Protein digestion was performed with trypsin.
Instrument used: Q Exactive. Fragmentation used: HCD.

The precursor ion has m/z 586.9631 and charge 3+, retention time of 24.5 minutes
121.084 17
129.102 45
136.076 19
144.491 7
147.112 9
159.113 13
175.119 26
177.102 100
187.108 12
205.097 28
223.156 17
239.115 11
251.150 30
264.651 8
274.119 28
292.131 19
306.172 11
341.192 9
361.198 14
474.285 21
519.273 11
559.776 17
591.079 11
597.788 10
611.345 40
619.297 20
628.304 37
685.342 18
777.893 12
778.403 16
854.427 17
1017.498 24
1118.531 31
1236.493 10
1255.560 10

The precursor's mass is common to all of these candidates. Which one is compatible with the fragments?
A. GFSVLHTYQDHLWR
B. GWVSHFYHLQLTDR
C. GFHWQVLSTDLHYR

Option A. A count of matched b and y ions gives 13 for A, 2 for B and 3 for C.

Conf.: 0.99
Annotated peaks: {"136.076": "imm Y", "159.113": "int(SV-28)", "175.119": "y(1)", "177.102": "a(2)", "187.108": "int(SV)", "205.097": "b(2)", "223.156": "int(LH-28)", "239.115": "int(HT)", "251.150": "int(LH)", "274.119": "b(3)-18", "292.131": "b(3)", "306.172": "y(4)(2+)", "361.198": "y(2)", "474.285": "y(3)", "559.776": "y(8)(2+)", "611.345": "y(4)", "619.297": "y(9)-18(2+)", "628.304": "y(9)(2+)", "777.893": "y(12)(2+)", "854.427": "y(6)", "1017.498": "y(7)", "1118.531": "y(8)"}